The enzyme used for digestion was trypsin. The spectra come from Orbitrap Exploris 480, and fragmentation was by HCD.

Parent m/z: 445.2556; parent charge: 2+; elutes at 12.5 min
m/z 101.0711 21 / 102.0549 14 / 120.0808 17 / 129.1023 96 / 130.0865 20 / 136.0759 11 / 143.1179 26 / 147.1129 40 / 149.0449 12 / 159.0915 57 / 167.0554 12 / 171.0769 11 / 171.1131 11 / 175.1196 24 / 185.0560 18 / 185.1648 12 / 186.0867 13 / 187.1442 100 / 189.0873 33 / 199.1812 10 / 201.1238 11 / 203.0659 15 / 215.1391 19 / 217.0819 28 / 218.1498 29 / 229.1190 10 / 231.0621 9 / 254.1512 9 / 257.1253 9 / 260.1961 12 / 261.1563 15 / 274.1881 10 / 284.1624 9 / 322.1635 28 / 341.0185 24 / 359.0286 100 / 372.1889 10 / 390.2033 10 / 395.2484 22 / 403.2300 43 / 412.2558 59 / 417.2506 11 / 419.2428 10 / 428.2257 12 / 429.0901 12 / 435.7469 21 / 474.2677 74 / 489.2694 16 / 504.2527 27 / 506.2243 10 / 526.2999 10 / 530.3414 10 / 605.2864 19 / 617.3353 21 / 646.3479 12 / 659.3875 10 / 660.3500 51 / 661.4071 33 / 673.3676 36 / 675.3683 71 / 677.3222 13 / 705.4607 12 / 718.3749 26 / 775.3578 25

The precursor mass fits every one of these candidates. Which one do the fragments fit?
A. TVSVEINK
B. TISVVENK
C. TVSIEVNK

Pick B, TISVVENK. Looking at matched b and y ions, we get 3 for A, 6 for B and 4 for C.

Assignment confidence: 99%
Fragment assignments: 102.05 -> immonium E, 129.10 -> y1-H2O, 130.09 -> y1-NH3, 147.11 -> y1, 187.14 -> a2, 215.14 -> b2, 261.16 -> y2, 284.16 -> b3-H2O, 372.19 -> y3-H2O, 390.20 -> y3, 489.27 -> y4, 675.37 -> y6